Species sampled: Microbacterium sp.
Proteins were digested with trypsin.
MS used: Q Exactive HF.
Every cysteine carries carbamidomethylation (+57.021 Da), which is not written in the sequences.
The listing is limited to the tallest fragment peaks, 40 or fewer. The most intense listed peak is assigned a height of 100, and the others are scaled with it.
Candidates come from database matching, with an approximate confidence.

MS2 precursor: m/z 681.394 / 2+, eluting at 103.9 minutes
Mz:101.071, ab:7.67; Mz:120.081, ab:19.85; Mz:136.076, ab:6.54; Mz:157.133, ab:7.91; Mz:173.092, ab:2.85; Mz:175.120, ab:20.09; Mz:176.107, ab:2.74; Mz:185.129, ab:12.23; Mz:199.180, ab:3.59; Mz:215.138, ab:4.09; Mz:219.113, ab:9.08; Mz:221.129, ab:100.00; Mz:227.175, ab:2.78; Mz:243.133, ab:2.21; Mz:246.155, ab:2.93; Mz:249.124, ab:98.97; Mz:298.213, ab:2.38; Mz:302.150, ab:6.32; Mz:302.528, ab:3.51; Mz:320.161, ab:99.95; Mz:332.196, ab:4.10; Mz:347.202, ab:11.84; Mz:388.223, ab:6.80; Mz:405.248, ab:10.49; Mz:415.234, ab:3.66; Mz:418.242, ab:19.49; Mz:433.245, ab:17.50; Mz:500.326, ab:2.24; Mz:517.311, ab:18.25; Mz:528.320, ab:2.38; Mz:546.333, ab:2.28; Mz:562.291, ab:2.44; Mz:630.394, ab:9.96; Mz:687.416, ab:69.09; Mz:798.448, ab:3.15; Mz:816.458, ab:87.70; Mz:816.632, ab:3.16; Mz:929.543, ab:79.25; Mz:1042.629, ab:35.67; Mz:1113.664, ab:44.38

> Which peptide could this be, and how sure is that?
TFALLEGLVATAR (99%)

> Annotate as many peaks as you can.
imm(F) at 120.081, int(AL-CO) at 157.133, int(AT) at 173.092, y1 at 175.120, int(AL) at 185.129, int(LL-CO) at 199.180, int(LE-CO) at 215.138, int(FA) at 219.113, a2 at 221.129, int(LL) at 227.175, int(LE) at 243.133, y2 at 246.155, b2 at 249.124, int(ALL) at 298.213, b3-H2O at 302.150, b3 at 320.161, int(FAL) at 332.196, y3 at 347.202, a4 at 405.248, b4-H2O at 415.234, y4 at 418.242, b4 at 433.245, y5 at 517.311, b5-H2O at 528.320, b5 at 546.333, y6 at 630.394, y7 at 687.416, y8-H2O at 798.448, y8 at 816.458, y9 at 929.543, y10 at 1042.629, y11 at 1113.664